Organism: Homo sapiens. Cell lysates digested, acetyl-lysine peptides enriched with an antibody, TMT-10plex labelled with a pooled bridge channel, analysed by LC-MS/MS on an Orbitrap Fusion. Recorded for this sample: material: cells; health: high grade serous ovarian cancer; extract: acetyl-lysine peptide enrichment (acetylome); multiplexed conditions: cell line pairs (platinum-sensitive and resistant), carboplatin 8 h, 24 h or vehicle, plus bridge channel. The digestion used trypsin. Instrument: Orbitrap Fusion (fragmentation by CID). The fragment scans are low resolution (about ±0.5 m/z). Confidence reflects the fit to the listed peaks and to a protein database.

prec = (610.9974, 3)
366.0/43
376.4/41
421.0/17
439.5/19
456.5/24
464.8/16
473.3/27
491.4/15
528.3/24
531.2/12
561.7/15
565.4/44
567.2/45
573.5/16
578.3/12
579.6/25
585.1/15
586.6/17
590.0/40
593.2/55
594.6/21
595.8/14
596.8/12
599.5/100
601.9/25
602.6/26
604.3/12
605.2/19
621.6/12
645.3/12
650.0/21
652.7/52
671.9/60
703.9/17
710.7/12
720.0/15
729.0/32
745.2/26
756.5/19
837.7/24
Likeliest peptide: (ac)-ATGANATPLDFPSK(ac)K(tmt), strong
Formula: C79[13C]4H132N19[15N]O26 | Monoisotopic mass: 1829.9726 Da | Precursor mass error: -1.2 ppm | Backbone bonds with an ion: 5 of 14 | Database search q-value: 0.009 | Protein's organism: Homo sapiens
Fragment annotation:
366.0	y4++
376.4	y1
528.3	b6
601.9	y8++
605.2	p-H2O+++
652.7	y9++
745.2	y11++